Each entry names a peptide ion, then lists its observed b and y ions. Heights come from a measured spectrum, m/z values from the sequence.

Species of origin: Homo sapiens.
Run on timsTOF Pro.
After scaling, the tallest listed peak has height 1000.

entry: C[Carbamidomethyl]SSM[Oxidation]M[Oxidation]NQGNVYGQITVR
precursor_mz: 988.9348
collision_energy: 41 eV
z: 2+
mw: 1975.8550
   mass/charge         Height            ion
============================================
       274.187            824             y2
       375.235            510             y3
       488.319            441             y4
       616.378            451             y5
       629.173            255             b5
       673.399           1000             y6
       836.462            921             y7
       871.274            598             b7
       928.296            833             b8
       935.531            618             y8
      1106.595            343            y10
      1141.407            784            b10
      1234.654            471            y11
      1602.635            441            b14
$$$$

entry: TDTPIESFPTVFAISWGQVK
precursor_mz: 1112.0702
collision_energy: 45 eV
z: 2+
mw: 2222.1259
   mass/charge         Height            ion
============================================
       246.181            864             y2
       318.130            636             b3
       415.182            443             b4
       431.261            261             y4
       528.266            932             b5
       617.341            886             y5
       657.309            864             b6
       704.373           1000             y6
       744.341            114             b7
       817.457            591             y7
       888.494            136             y8
       891.409            636             b8
      1035.562            705             y9
      1235.678            523            y11
      1332.731            432            y12
      1479.799            727            y13
      1566.832            125            y14
$$$$

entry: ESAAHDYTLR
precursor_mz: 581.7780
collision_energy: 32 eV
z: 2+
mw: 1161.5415
   mass/charge         Height            ion
============================================
       288.119            298             b3
       288.203            272             y2
       359.156            191             b4
       389.251            349             y3
       496.215            114             b5
       552.314            603             y4
       611.242             40             b6
       667.341            853             y5
       774.305            254             b7
       804.400           1000             y6
       875.353            213             b8
       875.437            493             y7
       946.474            206             y8
       988.437            151             b9
      1033.506            180             y9
$$$$